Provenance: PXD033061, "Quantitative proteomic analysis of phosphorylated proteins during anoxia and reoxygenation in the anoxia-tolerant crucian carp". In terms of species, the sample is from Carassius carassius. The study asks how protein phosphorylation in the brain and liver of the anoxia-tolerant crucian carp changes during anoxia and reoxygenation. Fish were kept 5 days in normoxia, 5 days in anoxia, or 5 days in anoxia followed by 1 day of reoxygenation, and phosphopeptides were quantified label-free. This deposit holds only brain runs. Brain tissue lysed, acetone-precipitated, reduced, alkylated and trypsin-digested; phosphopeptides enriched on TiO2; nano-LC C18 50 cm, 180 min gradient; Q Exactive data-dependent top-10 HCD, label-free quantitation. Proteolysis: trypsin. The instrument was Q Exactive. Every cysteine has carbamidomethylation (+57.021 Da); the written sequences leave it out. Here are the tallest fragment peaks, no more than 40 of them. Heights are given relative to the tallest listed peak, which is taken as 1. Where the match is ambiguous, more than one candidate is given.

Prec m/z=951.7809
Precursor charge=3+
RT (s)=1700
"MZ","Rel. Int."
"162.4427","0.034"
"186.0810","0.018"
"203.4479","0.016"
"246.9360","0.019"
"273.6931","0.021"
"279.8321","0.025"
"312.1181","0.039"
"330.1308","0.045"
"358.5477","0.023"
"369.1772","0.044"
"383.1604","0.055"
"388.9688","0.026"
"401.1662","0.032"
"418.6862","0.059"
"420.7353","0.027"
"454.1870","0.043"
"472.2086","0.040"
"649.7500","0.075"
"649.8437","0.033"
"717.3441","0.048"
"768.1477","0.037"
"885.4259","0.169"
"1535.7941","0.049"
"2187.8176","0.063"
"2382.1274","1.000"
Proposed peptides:
#1 EEAAAPAAEPTKPTEETGSTPAPSEQKE, 60%
#2 another sequence or form, 40%
Precursor neutral mass: 2852.321 Da
Identified fragments:
y6 717.3441
y8 +PA 885.4259
y23 2382.1274
b3 +EEA 330.1308
b4 +A 401.1662
b5 +A 472.2086
b3-18 312.1181
b4-18 383.1604
b5-18 454.1870
internal PAAE 369.1772